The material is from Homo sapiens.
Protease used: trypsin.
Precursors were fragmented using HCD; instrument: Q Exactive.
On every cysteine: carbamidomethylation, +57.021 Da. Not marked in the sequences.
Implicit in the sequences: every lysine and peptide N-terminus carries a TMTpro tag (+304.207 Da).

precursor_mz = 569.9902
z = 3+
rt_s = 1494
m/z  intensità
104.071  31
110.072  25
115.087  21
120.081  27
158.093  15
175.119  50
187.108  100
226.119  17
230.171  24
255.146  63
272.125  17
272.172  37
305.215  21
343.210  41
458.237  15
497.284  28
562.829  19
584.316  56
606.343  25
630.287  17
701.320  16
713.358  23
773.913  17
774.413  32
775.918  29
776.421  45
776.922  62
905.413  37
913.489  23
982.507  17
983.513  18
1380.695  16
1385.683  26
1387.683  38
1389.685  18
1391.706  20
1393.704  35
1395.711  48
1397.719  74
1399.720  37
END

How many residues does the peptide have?
Length: 9 residues.

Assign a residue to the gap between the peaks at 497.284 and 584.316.
For a gap of 87.032, the match is serine (S), with residue mass 87.032.

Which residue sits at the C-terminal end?
Arginine, symbol R.

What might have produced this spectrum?
EKEESPQPR
Confidence in the match: 0.99

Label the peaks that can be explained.
255.146 -> y2-NH3+, 584.316 -> y5+, 175.119 -> y1+, 272.172 -> y2+, 497.284 -> y4+, 606.343 -> b5++, 713.358 -> y6+, 305.215 -> intact tag, 562.829 -> b4++, 158.093 -> y1-NH3+

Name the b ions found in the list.
b4 and b5.

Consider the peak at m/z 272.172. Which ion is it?
m/z 272.172 is due to y2+, that is, the last 2 residues (PR), charge 1+.